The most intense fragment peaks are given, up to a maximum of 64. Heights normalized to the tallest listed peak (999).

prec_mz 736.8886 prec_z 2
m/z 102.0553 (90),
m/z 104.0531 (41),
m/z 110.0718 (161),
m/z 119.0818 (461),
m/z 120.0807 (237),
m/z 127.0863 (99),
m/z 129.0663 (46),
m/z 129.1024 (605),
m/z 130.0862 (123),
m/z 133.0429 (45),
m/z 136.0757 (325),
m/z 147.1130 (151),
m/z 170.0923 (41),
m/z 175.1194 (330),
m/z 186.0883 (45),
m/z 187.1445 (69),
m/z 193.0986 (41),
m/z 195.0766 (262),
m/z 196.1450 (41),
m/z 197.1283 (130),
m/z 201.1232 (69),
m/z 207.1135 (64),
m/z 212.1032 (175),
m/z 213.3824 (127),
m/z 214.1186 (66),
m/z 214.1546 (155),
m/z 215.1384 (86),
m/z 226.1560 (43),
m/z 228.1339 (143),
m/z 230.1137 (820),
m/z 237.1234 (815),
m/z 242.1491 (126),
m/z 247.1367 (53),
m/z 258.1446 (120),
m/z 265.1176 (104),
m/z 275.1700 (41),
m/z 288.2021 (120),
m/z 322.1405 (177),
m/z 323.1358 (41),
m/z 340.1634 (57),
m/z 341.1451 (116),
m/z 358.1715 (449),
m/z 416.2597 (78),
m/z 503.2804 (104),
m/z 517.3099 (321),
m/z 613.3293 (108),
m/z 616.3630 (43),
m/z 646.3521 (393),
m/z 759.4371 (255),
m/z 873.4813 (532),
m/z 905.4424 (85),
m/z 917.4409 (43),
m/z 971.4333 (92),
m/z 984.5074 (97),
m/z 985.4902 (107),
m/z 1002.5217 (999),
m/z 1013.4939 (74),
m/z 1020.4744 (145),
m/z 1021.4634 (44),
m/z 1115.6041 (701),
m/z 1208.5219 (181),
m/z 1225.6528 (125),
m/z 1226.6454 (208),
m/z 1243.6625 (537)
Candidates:
- TQQIENLETQLR (prob. 0.99)
PTMs: none
Mass error: -0.3 ppm
Matched intensity: 56%
Bond coverage: 10 of 11
Organism: Dreissena polymorpha
Neutral mass: 1471.763 Da
Order not shown by the fragments: T1-Q2
Fragment ions: 1002.52: y8, 230.11: b2, 1115.60: y9, 1243.66: y10, 873.48: y7, 358.17: b3, 646.35: y5, 175.12: y1, 517.31: y4, 759.44: y6, 1226.65: y10-NH3, 212.10: b2-H2O, 214.15: int. QI-CO, 228.13: int. NL, 242.15: int. QI, 1225.65: y10-H2O, 288.20: y2, 341.15: b3-NH3, 613.33: y10-H2O++, 985.49: y8-NH3, 984.51: y8-H2O, 102.06: imm. E, 416.26: y3, 340.16: b3-H2O

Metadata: Source organism: Dreissena polymorpha. The sample was digested using trypsin. Spectra were acquired on Q Exactive.